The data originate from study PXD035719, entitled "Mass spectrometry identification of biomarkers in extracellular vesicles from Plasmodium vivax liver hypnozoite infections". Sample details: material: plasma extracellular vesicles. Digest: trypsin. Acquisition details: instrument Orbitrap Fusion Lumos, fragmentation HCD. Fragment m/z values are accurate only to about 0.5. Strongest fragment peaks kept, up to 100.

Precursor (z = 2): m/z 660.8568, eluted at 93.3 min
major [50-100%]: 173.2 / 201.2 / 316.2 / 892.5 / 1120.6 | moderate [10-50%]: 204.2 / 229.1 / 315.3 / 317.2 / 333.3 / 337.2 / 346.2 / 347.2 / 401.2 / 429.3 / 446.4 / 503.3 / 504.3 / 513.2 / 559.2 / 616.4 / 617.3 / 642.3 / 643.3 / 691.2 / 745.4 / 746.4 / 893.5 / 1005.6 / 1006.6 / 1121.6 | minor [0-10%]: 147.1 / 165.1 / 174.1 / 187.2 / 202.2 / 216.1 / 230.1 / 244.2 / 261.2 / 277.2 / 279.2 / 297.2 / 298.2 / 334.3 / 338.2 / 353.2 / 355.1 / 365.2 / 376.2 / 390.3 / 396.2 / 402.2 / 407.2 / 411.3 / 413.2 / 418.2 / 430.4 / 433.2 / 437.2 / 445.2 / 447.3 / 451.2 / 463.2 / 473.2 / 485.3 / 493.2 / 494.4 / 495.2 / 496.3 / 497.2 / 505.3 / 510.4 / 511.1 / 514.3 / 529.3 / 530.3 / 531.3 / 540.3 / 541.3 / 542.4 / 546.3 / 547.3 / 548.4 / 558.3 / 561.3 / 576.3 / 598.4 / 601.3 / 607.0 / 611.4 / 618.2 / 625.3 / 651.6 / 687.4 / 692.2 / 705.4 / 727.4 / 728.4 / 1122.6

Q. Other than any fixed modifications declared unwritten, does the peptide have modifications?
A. Negative.

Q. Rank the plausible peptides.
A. SLDLFEIGLEGK - confident, 99%

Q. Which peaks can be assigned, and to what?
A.
y1	147.1
a2	173.2
y2-NH3	187.2
b2	201.2
y2	204.2
y3-H2O	315.3
b3	316.2
y3	333.3
a4	401.2
b4-H2O	411.3
b4	429.3
b4 iso1	430.4
y4	446.4
y5-H2O	485.3
y5	503.3
y5 iso1	504.3
b5-H2O	558.3
b5	576.3
y6-H2O	598.4
y6	616.4
y6 iso1	617.3
b6-H2O	687.4
b6	705.4
y7-H2O	727.4
y7	745.4
y7 iso1	746.4
y8	892.5
y8 iso1	893.5
y9	1005.6
y9 iso1	1006.6
y10	1120.6
y10 iso1	1121.6

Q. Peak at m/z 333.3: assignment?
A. Ion: y3. m/z: 333.3. Corresponds to the last 3 residues (EGK), charge 1+.

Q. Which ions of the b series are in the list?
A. b2, b3, b4, b5 and b6.